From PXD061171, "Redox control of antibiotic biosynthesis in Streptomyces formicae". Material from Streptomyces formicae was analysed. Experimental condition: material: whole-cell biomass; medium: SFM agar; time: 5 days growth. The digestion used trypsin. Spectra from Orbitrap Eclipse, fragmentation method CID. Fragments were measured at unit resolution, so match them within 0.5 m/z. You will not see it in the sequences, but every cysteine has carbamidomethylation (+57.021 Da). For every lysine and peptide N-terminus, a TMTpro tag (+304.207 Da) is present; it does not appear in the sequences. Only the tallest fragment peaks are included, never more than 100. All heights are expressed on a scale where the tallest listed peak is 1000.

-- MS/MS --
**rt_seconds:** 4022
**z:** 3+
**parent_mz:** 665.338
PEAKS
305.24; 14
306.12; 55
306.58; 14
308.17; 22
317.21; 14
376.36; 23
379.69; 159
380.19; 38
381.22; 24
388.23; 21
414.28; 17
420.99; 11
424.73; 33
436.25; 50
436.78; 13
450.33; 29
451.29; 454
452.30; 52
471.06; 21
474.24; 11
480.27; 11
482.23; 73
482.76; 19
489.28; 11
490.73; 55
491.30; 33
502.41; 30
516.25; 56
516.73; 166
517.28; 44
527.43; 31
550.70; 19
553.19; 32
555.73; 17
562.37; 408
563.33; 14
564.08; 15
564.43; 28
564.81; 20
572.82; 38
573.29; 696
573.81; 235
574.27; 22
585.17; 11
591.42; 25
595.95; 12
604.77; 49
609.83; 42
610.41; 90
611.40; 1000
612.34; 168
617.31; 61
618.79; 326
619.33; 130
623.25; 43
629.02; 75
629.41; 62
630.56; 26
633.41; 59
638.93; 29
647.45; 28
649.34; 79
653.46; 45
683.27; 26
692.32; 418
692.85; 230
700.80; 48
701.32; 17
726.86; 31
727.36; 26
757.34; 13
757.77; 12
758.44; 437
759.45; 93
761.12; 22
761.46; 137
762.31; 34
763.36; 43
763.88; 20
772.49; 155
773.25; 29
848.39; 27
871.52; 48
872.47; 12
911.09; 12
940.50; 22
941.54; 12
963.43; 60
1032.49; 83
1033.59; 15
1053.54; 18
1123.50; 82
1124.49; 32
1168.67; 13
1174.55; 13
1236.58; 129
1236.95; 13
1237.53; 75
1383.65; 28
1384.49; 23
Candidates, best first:
* AGEAQSDCLFCK: 0.99
Molecular formula: C72[13C]14H138N18[15N]4O27S2
Monoisotopic mass: 1992.9894 Da
Backbone bonds with an ion: 9 of 11
Protein's organism: Streptomyces formicae
Residues whose order the peaks leave open: G2-A4
What each peak is: b1 = 376.36 | y3++ = 379.69 | b6++ = 424.73 | y4++ = 436.25 | y1 = 451.29 | y1 iso1 = 452.30 | b7++ = 482.23 | y5++ = 516.73 | b3 or b8++ = 562.37 | y6++ = 573.29 | b9-H2O++ = 609.83 | y2 = 611.40 | y2 iso1 = 612.34 | y7++ = 617.31 | b9++ = 618.79 | b4 = 633.41 | b10++ = 692.32 | y3 = 758.44 | y3 iso1 = 759.45 | b5 = 761.46 | b5 iso1 = 762.31 | b11++ or y10-H2O++ = 772.49 | b6 = 848.39 | y4 = 871.52 | y4 iso1 = 872.47 | b7 = 963.43 | b8 = 1123.50 | b8 iso1 = 1124.49 | b9 = 1236.58 | b10 = 1383.65 | b10 iso1 = 1384.49